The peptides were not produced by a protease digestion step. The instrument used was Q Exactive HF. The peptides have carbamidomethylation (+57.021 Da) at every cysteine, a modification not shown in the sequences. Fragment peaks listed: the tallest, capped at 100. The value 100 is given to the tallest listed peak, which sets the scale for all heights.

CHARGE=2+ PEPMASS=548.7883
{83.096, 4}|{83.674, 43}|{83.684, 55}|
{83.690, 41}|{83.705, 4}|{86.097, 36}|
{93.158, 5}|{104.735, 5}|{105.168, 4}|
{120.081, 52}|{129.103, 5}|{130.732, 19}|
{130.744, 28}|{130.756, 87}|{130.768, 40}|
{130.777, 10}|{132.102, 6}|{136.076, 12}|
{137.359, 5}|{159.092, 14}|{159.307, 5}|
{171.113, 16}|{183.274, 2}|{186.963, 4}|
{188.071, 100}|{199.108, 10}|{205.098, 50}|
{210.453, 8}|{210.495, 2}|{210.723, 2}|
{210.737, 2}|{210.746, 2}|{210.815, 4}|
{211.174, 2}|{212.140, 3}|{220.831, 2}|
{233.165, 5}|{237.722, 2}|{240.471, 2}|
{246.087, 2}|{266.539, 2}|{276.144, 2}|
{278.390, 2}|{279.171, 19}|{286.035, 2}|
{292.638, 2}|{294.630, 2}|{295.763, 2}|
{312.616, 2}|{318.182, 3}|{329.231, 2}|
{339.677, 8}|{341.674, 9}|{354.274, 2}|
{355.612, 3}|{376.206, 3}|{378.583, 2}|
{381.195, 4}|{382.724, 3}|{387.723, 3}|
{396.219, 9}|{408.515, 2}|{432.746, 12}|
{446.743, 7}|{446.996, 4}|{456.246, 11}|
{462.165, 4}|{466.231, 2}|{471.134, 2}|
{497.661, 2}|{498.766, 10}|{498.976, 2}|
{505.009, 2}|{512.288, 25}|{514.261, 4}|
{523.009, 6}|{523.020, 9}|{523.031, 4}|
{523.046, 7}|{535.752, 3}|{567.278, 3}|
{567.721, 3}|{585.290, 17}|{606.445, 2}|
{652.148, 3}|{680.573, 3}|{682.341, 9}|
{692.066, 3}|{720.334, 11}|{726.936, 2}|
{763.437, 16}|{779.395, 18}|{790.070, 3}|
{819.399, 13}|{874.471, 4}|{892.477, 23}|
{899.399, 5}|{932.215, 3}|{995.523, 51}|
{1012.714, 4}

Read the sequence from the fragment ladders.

The precursor appears at m/z 548.7883 with charge 2+; its neutral mass is 1095.562 Da.

Take water plus a proton (19.018) as the start and read the y series from the C-terminus:
y1 205.098: +186.080 = W
y2 318.182: +113.084 = L/I
y4 512.288: +194.106 = perhaps P + P
y ion 995.523: +483.235 = a gap of unknown composition
From: last y ion; to: whole peptide (MH+); difference: 101.05 = T

b series from the N-terminal end, starting value H+ (1.007):
b2 199.108: +198.101 = possibly P + T
b4 456.246: +257.138 = possibly E + K, or R + T
b5 585.290: +129.044 = E
b6 682.341: +97.051 = P
b7 779.395: +97.054 = P
b8 892.477: +113.082 = L/I
The whole peptide (MH+ - H2O) lies 186.08 above the last b ion, matching W

Given the precursor mass, the b ion at 199.108 and the y ion at 995.523 break bonds that are 97.05 apart: P

Sequence with mass gaps: TP{257.138}EPPLW. L stands for leucine or isoleucine, which have the same mass.

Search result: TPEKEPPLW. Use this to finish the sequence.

257.138 Da is EK, whose residues add up to 257.138.
Calculated mass 1095.560 Da; observed 1095.562 Da.

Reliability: 99%
Peak annotations: 205.098 (y1 +W) | 318.182 (y2 +L) | 512.288 (y4 +PP) | 995.523 (y8) | 199.108 (b2 +TP) | 456.246 (b4 +EK) | 585.290 (b5 +E) | 682.341 (b6 +P) | 341.674 (b6^2) | 779.395 (b7 +P) | 892.477 (b8 +L) | 446.743 (b8^2) | 567.278 (b5-H2O) | 381.195 (b7-H2O^2) | 874.471 (b8-H2O) | 171.113 (a2) | 86.097 (immonium L/I) | 159.092 (immonium W)